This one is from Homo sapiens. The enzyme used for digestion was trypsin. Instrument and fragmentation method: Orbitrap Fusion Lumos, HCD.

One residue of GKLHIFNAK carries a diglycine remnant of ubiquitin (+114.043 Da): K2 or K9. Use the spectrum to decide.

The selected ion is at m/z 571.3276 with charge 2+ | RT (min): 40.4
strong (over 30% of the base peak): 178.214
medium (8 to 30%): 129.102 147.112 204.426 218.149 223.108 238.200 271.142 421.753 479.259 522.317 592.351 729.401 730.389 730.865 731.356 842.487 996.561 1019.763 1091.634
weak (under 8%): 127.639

The fragment evidence, y4 at 479.259, y6 at 729.401 and y7 at 842.487, agrees with K2 but not with K9. Answer: K2 (GK[GG]LHIFNAK).

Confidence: 99%
Peak annotations: {"129.102": "y1-H2O", "147.112": "y1", "218.149": "y2", "479.259": "y4", "592.351": "y5", "729.401": "y6", "842.487": "y7"}